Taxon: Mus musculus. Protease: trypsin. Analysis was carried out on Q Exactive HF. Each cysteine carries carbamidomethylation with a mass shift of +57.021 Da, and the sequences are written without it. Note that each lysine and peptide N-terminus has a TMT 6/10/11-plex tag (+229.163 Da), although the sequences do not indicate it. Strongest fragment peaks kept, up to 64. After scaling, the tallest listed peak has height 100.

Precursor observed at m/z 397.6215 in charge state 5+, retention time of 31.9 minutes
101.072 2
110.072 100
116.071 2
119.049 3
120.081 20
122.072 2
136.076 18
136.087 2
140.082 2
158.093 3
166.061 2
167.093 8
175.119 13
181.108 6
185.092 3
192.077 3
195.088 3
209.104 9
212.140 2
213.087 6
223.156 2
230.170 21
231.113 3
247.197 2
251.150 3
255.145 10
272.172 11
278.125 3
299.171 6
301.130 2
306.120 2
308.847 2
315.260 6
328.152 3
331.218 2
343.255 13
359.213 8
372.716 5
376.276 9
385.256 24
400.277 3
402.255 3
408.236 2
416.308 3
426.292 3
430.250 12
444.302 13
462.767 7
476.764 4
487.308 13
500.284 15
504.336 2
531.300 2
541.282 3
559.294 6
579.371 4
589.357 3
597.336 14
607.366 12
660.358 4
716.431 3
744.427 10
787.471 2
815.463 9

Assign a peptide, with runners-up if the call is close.
LTYHAHLQGHPDLPR (0.99)

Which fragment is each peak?
101.072 (imm Q); 110.072 (imm H); 136.076 (imm Y); 158.093 (y1-NH3); 167.093 (internal GH-CO); 175.119 (y1); 181.108 (internal HA-CO); 185.092 (internal PD-CO); 195.088 (internal GH); 209.104 (internal HA); 213.087 (internal PD); 223.156 (internal HL-CO); 230.170 (cleaved tag); 251.150 (internal HL); 255.145 (y2-NH3); 272.172 (y2); 299.171 (y5^2); 301.130 (internal YH); 315.260 (a1); 343.255 (b1); 372.716 (b4^2); 385.256 (y3); 408.236 (b5^2); 416.308 (a2); 426.292 (b2-H2O); 444.302 (b2); 476.764 (b6^2); 500.284 (y4); 579.371 (a3); 589.357 (b3-H2O); 597.336 (y5); 607.366 (b3); 716.431 (a4); 744.427 (b4); 787.471 (a5); 815.463 (b5)

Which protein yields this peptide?
Alpha-sarcoglycan (Sgca, P82350), residues 60 to 74.

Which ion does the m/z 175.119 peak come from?
m/z 175.119: y1, the last residue (R), charge 1+.

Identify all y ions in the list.
y1, y2, y3, y4 and y5.

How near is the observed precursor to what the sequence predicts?
The computed m/z is 397.6201; the error is therefore +3.5 ppm.